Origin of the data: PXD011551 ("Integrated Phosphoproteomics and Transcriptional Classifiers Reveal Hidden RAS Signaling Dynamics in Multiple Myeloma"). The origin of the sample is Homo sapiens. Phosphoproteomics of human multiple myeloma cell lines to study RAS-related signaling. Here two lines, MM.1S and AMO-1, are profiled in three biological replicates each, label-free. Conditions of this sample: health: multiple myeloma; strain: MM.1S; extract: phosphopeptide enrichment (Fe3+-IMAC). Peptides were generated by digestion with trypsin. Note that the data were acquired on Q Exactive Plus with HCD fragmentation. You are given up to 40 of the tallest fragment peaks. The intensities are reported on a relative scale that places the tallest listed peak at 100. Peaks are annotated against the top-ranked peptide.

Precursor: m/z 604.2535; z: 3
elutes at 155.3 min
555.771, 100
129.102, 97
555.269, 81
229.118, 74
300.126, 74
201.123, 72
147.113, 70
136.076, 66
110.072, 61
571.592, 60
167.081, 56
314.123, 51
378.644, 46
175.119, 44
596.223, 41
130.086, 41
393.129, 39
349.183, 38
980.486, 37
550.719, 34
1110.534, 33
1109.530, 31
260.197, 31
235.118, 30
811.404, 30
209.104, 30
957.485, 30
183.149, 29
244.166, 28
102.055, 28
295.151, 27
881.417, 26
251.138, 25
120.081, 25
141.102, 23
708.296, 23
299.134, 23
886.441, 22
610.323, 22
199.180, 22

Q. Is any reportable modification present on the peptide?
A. Yes, it has phosphorylation on S1, phosphorylation on S3 and carbamidomethylation on C10.

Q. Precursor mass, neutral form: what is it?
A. The expression (m/z − 1.00728) × 3 evaluates to 1809.739 Da.

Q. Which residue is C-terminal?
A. The residue is lysine (K).

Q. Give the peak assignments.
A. imm. E at 102.055, imm. H at 110.072, imm. F at 120.081, y1-H2O at 129.102, y1-NH3 at 130.086, imm. Y at 136.076, y1 at 147.113, y2 at 260.197, b5-H3PO4++ at 314.123, b6-H3PO4++ at 378.644, b3-H3PO4 at 393.129, precursor-H3PO4+++ at 571.592, b10-H3PO4++ at 596.223, y7 at 886.441, y8 at 957.485

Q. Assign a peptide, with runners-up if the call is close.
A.
#1 S(+79.97)RS(+79.97)PHEAGFC(+57.02)VYLK 0.99